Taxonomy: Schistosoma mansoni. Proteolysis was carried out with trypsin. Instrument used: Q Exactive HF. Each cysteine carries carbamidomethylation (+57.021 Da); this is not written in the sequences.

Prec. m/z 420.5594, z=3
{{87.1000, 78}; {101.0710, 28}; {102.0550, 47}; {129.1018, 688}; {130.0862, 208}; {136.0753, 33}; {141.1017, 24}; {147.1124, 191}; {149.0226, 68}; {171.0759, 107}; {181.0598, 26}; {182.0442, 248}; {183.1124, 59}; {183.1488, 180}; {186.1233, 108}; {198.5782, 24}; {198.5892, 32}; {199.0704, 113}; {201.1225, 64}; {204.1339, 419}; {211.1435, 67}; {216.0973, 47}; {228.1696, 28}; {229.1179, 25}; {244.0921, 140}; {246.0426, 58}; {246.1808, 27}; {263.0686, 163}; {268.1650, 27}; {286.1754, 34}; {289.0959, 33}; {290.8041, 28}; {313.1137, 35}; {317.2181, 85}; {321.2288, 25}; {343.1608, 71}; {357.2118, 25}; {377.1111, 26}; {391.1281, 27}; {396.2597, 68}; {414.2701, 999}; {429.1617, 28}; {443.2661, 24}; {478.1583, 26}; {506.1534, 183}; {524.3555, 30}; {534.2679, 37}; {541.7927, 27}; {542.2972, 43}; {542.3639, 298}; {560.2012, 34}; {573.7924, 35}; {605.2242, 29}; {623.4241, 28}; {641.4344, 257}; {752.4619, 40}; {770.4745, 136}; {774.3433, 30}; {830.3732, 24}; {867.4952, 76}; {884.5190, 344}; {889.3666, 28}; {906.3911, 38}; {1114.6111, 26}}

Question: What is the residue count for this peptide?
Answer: Its length is 11 residues.

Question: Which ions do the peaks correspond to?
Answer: 147.11 y1, 204.13 y2, 317.22 y3, 414.27 y4, 542.36 y5, 641.43 y6, 770.47 y7, 884.52 y8, 573.79 y10^2+, 229.12 b2, 129.10 y1-H2O, 130.09 y1-NH3, 186.12 y2-H2O, 396.26 y4-H2O, 752.46 y7-H2O, 867.50 y8-NH3, 541.79 y10-CH4SO^2+, 201.12 a2, 183.15 PI-CO internal, 211.14 PI internal, 216.10 NE-CO internal, 228.17 VK internal, 244.09 NE internal, 263.07 DM[Oxidation] internal, 268.17 PIG internal, 343.16 NEV internal, 357.21 EVK internal, 377.11 DM[Oxidation]N internal, 391.13 M[Oxidation]NE internal, 506.15 DM[Oxidation]NE internal, 102.06 imm(E)

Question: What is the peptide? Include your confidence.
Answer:
1) IDM[Oxidation]NEVKPIGK [very strong]

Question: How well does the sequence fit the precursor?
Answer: The error is -2.2 ppm, given a calculated m/z of 420.5603.

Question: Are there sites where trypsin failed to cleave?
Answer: It has none.

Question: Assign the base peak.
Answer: m/z: 414.2701 | Ion: y4 | Description: the last 4 residues (PIGK), charge 1+

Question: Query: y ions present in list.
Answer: y1, y2, y3, y4, y5, y6, y7, y8 and y10.